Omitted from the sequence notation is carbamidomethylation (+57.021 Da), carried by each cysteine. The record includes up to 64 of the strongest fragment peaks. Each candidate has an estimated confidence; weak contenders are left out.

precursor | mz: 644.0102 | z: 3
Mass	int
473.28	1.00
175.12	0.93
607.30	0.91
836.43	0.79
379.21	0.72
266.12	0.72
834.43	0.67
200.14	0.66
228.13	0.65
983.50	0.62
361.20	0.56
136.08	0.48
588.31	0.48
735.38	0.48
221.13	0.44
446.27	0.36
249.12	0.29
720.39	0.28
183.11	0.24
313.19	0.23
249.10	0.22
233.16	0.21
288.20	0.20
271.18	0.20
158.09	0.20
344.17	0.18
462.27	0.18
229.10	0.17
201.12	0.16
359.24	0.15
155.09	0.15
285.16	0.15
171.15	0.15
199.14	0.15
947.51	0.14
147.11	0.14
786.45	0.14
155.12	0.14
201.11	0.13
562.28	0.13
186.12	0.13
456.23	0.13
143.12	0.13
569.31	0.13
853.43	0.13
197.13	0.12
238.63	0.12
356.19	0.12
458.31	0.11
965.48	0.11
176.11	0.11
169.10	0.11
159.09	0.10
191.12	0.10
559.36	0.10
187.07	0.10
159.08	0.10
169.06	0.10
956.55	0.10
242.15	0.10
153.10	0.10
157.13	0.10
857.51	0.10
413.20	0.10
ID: HQLPMINIFTFDANIR
Estimated confidence: 0.90
Mods: none
Molecular formula: C88H136N24O23S
Source protein: Valine--tRNA ligase (valS, A0ABR9Z8G5)
Location: 293-308
Taxon: Vibrio anguillarum
Order not shown by the fragments: H1-Q2, A13-N14
Peaks accounted for: 158.09 is y1-NH3 | 159.08 is internal DA-CO | 175.12 is y1 | 187.07 is internal DA | 200.14 is internal IN-CO | 201.11 is internal PM-CO | 221.13 is internal FT-CO | 228.13 is internal IN | 229.10 is internal PM | 238.63 is b4++ | 242.15 is internal QL | 249.10 is b2-NH3 | 249.12 is internal FT | 266.12 is b2 | 271.18 is y2-NH3 | 288.20 is y2 | 361.20 is b3-H2O | 379.21 is b3 | 456.23 is internal PMIN | 473.28 is y4 | 569.31 is internal PMINI | 588.31 is y5 | 607.30 is b5 | 720.39 is b6 | 735.38 is y6 | 834.43 is b7 | 836.43 is y7 | 947.51 is b8 | 965.48 is y8-H2O | 983.50 is y8

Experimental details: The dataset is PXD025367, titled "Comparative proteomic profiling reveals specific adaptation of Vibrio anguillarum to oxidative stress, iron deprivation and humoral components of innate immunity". The sample analysed here came from Vibrio anguillarum. The study examines how the fish pathogen Vibrio anguillarum adapts its proteome to conditions mimicking vibriosis: growth phase, oxidative stress, iron limitation and exposure to salmon serum (complement). Cell pellets and secretomes were profiled by label-free proteomics. Enzyme: trypsin. Acquisition: HCD on Q Exactive.